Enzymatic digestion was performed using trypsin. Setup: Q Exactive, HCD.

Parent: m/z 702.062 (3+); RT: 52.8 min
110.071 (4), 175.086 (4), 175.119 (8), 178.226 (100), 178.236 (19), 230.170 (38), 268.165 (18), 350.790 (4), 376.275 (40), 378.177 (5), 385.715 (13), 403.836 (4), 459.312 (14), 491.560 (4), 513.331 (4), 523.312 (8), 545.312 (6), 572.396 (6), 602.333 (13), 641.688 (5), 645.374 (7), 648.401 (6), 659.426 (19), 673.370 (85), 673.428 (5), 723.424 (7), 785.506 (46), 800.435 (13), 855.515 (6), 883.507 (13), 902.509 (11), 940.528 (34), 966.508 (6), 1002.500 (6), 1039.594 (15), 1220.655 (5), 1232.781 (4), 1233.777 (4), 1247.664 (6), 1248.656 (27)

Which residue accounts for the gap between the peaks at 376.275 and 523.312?
That is a gap of 147.037, so it matches methionine (M) with oxidation (residue mass 147.035).

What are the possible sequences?
1) (+229.16)-SLDGAPIGVVDQSLM(+15.99)K(+229.16), 0.99

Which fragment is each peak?
b5 (673.370), y1 (376.275), cleaved tag (230.170), b8 (940.528), y4-CH4SO (659.426), int. PIG (268.165), b9 (1039.594), y2-CH4SO (459.312), b7 (883.507), b4 (602.333), y6-CH4SO (902.509), y2 (523.312), a5 (645.374), y4 (723.424), b3 (545.312), y3-CH4SO (572.396), a7 (855.515), y6 (966.508)

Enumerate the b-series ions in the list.
b3, b4, b5, b7, b8 and b9.

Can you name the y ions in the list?
y1, y2, y4 and y6.